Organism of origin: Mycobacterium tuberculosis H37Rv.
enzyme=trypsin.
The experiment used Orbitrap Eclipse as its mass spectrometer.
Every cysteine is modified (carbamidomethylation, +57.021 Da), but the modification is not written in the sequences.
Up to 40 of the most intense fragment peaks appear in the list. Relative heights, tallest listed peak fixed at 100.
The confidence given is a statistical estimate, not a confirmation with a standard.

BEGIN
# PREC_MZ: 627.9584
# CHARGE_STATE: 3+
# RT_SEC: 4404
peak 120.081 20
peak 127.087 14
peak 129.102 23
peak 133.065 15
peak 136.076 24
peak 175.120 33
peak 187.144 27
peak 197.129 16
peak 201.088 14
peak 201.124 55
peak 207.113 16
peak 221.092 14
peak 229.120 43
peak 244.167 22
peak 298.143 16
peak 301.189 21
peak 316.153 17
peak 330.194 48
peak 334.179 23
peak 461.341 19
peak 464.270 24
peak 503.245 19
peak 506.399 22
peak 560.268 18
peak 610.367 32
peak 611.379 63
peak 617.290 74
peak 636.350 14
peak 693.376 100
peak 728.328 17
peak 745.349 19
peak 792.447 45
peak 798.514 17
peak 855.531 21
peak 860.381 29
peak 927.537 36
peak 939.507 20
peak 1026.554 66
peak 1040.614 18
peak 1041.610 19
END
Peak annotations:
136.076,imm. Y
175.120,y1
221.092,b2
334.179,b3
503.245,y4
560.268,y5
617.290,y6
728.328,y7-NH3
745.349,y7
860.381,y8
Call: YGLVACASSLDQGGPCAR
Certainty: 90%
Modified residues: only the fixed ones | Precursor mass error: +1.3 ppm | Intensity explained: 23% | Cleavages seen: 8 of 17 | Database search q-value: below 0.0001 | Protein: Glutamyl-tRNA(Gln) amidotransferase subunit A (gatA, P9WQA1) | Position in protein: 203-220 | Organism: Mycobacterium tuberculosis | Measured neutral mass: 1880.853 Da | Order not fixed by the main ion series: Y1-G2, V4-L10, P15-A17
Further peaks fit a co-eluting peptide: VESFVGYVAQR [z=2] - b2 229.120, b3 316.153, y5 636.350, y6 693.376, y7 792.447, y9 1026.554